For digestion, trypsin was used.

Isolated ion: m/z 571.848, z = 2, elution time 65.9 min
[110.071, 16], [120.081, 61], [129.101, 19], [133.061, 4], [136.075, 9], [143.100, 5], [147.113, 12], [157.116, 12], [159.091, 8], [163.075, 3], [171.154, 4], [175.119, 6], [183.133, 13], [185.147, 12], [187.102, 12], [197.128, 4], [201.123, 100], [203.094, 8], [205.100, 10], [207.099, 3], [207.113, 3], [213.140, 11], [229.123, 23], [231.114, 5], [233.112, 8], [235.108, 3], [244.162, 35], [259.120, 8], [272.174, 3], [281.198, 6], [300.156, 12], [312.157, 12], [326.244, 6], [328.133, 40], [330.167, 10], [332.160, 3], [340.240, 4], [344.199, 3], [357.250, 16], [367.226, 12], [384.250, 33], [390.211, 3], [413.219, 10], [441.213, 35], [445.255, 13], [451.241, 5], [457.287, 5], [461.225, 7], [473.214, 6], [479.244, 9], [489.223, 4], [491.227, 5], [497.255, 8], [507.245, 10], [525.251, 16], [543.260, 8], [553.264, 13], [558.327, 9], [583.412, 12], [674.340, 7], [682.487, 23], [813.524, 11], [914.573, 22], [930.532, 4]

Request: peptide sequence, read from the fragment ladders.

With a charge of 2+, the precursor at m/z 571.848 amounts to 1141.681 Da as a neutral molecule.

Take water plus a proton (19.018) as the start and read the y series from the C-terminus:
y1 147.113: +128.095 = K
y2 244.162: +97.049 = P
y3 357.250: +113.088 = L/I
y5 583.412: +226.162 = a gap consistent with L/I + L/I
y6 682.487: +99.075 = V
y7 813.524: +131.037 = M
y8 914.573: +101.049 = T
MH+ minus the last y ion: 228.12 = a gap that may be D + L/I, or E + V (this step gives no order)

Combined: {228.12}TMV{226.162}LPK. These steps give only the mass of each gap. Read L as L or I.

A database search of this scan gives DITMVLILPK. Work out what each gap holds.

228.12 = DI (calculated 228.111)
226.162 = LI (calculated 226.168)
Total: 1141.678 Da calculated, 1141.681 Da from the precursor.

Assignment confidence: secure
Interpreted peaks: y1-H2O 129.101, y1 147.113, a2 201.123, y2 244.162, b3-H2O 312.157, int. VLI 326.244, b3 330.167, int. MVL 344.199, y3 357.250, int. MVLI 457.287, y5 583.412, y6 682.487, y7 813.524, y8 914.573